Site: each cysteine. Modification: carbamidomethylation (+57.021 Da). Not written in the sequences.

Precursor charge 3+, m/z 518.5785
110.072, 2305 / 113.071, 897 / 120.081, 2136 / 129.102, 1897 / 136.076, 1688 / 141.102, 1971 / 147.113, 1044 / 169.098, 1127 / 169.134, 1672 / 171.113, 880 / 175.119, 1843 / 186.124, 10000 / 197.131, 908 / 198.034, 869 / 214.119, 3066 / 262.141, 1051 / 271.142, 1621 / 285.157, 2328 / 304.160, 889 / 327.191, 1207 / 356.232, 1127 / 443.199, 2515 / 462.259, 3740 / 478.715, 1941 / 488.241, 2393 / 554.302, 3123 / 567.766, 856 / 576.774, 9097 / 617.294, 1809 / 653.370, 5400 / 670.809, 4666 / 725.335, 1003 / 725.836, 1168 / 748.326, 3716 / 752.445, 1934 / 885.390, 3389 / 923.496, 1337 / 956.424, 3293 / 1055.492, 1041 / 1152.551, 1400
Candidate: NVGMPVAHMESPER
Confidence in the match: firm
Error: +0.7 ppm
Matched intensity: 60%
Bonds covered: 11 of 13
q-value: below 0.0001
Source protein: Ankyrin repeat domain-containing protein 26 (ANKRD26, Q9UPS8)
Identified fragments: y(1) (175.119), y(2) (304.160), y(4) (488.241), y(5) (617.294), y(6) (748.326), y(7) (885.390), y(7)^2+ (443.199), y(8) (956.424), y(8)^2+ (478.715), y(9) (1055.492), y(10) (1152.551), y(10)^2+ (576.774), y(12)^2+ (670.809), b(2) (214.119), b(3) (271.142), y(10)-H2O^2+ (567.766), a(2) (186.124), int VA (171.113), immonium H (110.072)

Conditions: Derived from Homo sapiens. Experimental condition: material: cell lysate affinity pull-down. Protein digestion was performed with trypsin. Instrument: Q Exactive Plus, HCD.